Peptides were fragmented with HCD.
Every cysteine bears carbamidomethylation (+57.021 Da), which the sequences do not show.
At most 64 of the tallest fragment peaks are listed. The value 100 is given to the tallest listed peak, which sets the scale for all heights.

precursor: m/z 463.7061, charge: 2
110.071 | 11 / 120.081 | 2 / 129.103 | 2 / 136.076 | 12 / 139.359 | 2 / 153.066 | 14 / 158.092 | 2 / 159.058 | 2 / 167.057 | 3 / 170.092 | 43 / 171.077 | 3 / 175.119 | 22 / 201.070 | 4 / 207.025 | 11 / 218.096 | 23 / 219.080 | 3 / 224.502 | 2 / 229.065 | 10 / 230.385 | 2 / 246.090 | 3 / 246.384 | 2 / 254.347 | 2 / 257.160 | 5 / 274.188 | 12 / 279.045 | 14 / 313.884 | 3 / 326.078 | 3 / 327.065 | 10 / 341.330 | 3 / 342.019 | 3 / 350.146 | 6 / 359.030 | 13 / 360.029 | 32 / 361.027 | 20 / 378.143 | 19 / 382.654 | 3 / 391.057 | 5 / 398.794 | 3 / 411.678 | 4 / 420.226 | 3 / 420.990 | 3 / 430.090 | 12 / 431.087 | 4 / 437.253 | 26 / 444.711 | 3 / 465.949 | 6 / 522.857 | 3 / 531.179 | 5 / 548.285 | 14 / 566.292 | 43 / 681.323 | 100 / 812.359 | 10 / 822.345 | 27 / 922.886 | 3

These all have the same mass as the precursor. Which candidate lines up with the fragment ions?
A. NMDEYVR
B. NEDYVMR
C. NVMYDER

(A)
Matched ions (b and y): 7 for A, 2 for B and 2 for C.

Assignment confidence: 0.99
Identified fragments: imm(Y) 136.076, y_1-NH3 158.092, y_1 175.119, a_2 218.096, b_2-NH3 229.065, b_2 246.090, y_2-NH3 257.160, y_2 274.188, y_3-NH3 420.226, y_3 437.253, y_4-H2O 548.285, y_4 566.292, y_5 681.323, y_6 812.359